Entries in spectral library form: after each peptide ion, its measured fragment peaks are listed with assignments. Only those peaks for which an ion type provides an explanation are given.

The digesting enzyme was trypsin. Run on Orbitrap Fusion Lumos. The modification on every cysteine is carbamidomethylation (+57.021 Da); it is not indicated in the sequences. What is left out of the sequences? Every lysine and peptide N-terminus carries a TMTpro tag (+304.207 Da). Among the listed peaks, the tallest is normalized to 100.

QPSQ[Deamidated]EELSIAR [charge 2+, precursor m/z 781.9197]
* 175.1184	11 <y1>
* 229.1292	4 <y2-NH3>
* 246.1553	3 <y2>
* 259.0917	2 <Q[Deamidated]E internal>
* 305.2135	9 <tag ion>
* 342.2125	2 <y3-NH3>
* 359.2386	3 <y3>
* 405.2770	20 <a1>
* 429.2440	2 <y4-NH3>
* 433.2717	74 <b1>
* 443.1771	4 <PSQ[Deamidated]E internal>
* 446.2713	6 <y4>
* 559.3542	18 <y5>
* 572.2190	8 <PSQ[Deamidated]EE internal>
* 617.3554	4 <b3>
* 685.3005	5 <PSQ[Deamidated]EEL internal>
* 688.3969	10 <y6>
* 746.3979	6 <b4>
* 772.9142	9 <parent-H2O++>
* 773.4084	9 <parent-NH3++>
* 817.4384	12 <y7>
* 847.4504	2 <a5>
* 875.4418	8 <b5>
* 946.4853	3 <y8>
* 1004.4828	17 <b6>
* 1033.5157	5 <y9>
* 1112.5541	5 <y10-H2O>
* 1113.5436	5 <y10-NH3>
* 1117.5657	4 <b7>
* 1130.5653	100 <y10>
* 1186.5845	7 <b8-H2O>
* 1204.5948	3 <b8>
* 1299.6721	2 <b9-H2O>
Assignment confidence: 0.99